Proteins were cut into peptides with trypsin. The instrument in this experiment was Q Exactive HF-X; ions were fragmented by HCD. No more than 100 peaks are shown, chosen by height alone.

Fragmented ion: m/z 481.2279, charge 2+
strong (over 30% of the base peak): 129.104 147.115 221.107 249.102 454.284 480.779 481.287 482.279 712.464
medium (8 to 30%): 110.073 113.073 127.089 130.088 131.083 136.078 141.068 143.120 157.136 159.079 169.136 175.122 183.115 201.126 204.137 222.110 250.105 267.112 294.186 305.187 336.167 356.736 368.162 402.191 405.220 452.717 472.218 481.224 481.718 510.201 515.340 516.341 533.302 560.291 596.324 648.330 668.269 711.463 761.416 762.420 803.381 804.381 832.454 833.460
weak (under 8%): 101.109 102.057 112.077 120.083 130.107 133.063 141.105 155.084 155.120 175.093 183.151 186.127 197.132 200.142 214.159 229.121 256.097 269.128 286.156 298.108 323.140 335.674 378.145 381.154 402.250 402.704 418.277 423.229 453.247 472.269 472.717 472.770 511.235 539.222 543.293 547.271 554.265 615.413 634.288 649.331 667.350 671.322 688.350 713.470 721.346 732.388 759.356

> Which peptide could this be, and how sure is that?
* GTDQHEFK (prob. 99%)

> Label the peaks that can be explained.
147.115: y1; 294.186: y2; 423.229: y3; 560.291: y4; 688.350: y5; 803.381: y6; 402.191: y6^2; 452.717: y7^2; 159.079: b2; 539.222: b5; 668.269: b6; 129.104: y1-18; 130.088: y1-17; 405.220: y3-18; 671.322: y5-17; 335.674: y5-18^2; 336.167: y5-17^2; 141.068: b2-18; 256.097: b3-18; 131.083: a2; 511.235: a5; 472.218: precursor-18^2; 381.154: int(DQH); 510.201: int(DQHE); 101.109: K immonium; 102.057: E immonium; 110.073: H immonium; 120.083: F immonium; 130.107: y1-18+i; 472.717: precursor-18^2+i; 804.381: y6+i

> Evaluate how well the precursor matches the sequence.
Compared with the calculated m/z (481.2223), the error amounts to +11.6 ppm.

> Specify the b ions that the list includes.
b2, b5 and b6.

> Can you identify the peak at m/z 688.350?
The ion y5 accounts for m/z 688.350: the last 5 residues (QHEFK), charge 1+.

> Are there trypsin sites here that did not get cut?
None present.